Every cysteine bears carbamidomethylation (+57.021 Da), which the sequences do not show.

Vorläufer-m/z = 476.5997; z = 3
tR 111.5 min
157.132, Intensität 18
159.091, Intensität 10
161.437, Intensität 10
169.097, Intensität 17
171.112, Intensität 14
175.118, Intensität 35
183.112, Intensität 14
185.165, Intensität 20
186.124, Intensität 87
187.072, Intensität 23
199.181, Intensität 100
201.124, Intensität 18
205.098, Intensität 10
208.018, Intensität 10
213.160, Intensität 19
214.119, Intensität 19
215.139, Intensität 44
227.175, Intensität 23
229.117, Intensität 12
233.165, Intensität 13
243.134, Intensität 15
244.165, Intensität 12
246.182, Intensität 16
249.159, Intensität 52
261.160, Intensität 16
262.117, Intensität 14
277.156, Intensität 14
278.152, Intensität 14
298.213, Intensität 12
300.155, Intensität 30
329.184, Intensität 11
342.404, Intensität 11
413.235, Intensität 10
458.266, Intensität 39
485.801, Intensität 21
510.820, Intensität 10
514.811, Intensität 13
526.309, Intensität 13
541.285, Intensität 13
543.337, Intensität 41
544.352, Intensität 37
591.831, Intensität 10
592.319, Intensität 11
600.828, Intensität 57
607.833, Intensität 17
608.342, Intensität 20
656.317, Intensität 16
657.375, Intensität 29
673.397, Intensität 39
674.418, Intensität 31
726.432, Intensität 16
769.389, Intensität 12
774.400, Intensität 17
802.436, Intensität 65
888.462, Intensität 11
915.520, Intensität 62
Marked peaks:
mz,ion
175.118,y1
186.124,a2
214.119,b2
298.213,int(AIL)
300.155,int(DAI)
413.235,int(DAIL)
458.266,y8++
514.811,y9++
544.352,y5
607.833,y11++
608.342,b6-H2O
657.375,y12++
673.397,y6
802.436,y7
915.520,y8
Call: NVDAILEEAGLKR
Confidence: near certain, 99%
Other candidates: none close
Modifications: none
Elemental formula: C61H106N18O21
Calculated monoisotopic mass: 1426.7780 Da
Mass error: -0.5 ppm
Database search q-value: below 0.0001
Source protein: RutC family protein aq_364 (aq_364, O66689)
Residues: 55-67
Protein's organism: Aquifex aeolicus
Measured neutral mass: 1426.777 Da

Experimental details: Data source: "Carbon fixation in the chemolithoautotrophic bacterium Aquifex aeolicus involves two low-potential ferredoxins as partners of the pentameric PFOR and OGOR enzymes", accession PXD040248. The sample comes from Aquifex aeolicus. Sample conditions: strain: VF5; material: cells; medium: SME mineral medium with thiosulfate under H2/CO2; time: late exponential phase; extract: total protein extract (5% SDS), S-Trap digestion. The digesting enzyme was trypsin. Peptides were fragmented with HCD and the spectra were recorded on Q Exactive.